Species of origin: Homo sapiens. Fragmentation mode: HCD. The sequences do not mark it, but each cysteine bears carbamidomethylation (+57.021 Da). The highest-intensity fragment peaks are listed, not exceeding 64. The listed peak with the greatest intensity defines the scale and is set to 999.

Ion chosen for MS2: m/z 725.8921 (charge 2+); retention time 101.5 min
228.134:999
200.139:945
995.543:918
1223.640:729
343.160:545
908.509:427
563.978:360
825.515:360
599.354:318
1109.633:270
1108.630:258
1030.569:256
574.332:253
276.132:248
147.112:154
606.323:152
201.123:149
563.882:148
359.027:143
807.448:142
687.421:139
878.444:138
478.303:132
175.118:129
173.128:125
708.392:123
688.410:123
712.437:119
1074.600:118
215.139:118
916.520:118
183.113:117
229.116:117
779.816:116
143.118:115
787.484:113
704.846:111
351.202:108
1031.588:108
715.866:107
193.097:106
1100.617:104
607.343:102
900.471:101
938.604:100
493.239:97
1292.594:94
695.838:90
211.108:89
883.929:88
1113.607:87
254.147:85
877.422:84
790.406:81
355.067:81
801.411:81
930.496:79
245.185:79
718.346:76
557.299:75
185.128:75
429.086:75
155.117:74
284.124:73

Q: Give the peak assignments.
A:
| m/z | ion |
|---|---|
| 147.112 | y1 +K |
| 478.303 | y4 +AFL |
| 607.343 | y5 +Q(deam) |
| 708.392 | y6 +T |
| 807.448 | y7 +V |
| 908.509 | y8 +T |
| 995.543 | y9 +S |
| 1108.630 | y10 +L |
| 1223.640 | y11 +D |
| 228.134 | b2 +NL |
| 343.160 | b3 +D |
| 211.108 | b2-NH3 |
| 200.139 | a2 |
| 173.128 | int LS-CO |
| 183.113 | int LS-H2O |
| 201.123 | int LS |
| 229.116 | int LD |
| 1109.633 | y10 iso1 |

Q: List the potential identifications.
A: NLDLSTVTQ(deam)AFLK
How sure: high